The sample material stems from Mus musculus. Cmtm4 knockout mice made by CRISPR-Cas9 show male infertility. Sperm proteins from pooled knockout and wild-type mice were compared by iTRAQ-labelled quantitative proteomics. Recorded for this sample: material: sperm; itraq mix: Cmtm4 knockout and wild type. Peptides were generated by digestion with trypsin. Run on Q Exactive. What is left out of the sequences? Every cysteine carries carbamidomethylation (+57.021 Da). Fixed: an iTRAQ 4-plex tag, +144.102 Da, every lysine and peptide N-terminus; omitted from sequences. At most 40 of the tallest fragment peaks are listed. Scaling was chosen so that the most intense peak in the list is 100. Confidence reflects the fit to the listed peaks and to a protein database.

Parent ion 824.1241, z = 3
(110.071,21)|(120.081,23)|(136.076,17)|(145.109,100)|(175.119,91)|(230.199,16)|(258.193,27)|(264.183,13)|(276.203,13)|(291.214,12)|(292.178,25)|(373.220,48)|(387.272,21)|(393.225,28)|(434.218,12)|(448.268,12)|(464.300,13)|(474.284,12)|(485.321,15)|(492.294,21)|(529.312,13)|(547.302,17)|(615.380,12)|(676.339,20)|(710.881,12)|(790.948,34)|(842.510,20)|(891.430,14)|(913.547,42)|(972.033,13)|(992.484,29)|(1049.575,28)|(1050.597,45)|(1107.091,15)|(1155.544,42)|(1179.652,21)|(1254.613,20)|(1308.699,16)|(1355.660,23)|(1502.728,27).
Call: IN[Deamidated]GVFVDKEEHAQVVELVR
How sure: confident, 99%
Monoisotopic mass: 2469.3471 Da
Precursor mass error: +1.4 ppm
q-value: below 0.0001
Protein: Na(+)/H(+) exchange regulatory cofactor NHE-RF3 (Pdzk1, Q9JIL4)
Taxon: Mus musculus
Measured neutral mass: 2469.350 Da
Fragment annotation: 175.12 -> y1+; 387.27 -> y3+; 615.38 -> y5+; 842.51 -> y7+; 913.55 -> y8+; 1050.60 -> y9+; 1179.65 -> y10+; 1308.70 -> y11+; 790.95 -> y12++; 1049.58 -> y17++; 1107.09 -> y18++; 258.19 -> b1+; 373.22 -> b2+; 529.31 -> b4+; 710.88 -> b10++; 448.27 -> y8-H2O++; 230.20 -> a1+; 110.07 -> H immonium; 120.08 -> F immonium; 145.11 -> cleaved tag